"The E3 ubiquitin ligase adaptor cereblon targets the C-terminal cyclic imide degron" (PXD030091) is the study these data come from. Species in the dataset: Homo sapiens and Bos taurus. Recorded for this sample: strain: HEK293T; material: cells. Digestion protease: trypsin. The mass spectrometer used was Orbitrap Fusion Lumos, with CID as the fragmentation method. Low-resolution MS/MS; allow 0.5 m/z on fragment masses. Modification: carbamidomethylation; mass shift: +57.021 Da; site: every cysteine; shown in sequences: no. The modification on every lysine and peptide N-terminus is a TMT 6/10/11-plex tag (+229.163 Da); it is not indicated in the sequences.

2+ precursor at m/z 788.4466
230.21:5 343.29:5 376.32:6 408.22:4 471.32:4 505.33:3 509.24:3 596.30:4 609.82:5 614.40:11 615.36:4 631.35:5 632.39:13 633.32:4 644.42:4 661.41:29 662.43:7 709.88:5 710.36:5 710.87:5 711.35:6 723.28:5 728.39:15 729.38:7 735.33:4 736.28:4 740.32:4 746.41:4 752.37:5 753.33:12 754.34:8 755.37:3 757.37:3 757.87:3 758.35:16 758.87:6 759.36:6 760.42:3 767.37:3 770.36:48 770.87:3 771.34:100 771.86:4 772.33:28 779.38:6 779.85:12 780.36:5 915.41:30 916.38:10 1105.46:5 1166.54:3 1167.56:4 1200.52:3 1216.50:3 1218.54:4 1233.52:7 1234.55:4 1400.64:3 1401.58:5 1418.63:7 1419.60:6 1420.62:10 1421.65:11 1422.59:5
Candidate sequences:
1. IQSQNDREK, probability 0.99
Modifications: only the fixed ones
Molecular formula: C60[13C]8H116N18[15N]2O22
Precursor error: +0.3 ppm
Share of listed intensity explained: 25%
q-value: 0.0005
Measured neutral mass: 1574.879 Da
Residues whose order the peaks leave open: S3-D6
Fragment ions:
ion	m/z
b1	343.29
y1	376.32
b2	471.32
y2	505.33
y3-NH3	644.42
y3	661.41
y3 isotope	662.43
y4-H2O	758.35
precursor-H2O++	779.38
b6	915.41
b6 isotope	916.38
y7	1105.46
b8	1200.52
y8-NH3	1216.50
y8	1233.52
y8 isotope	1234.55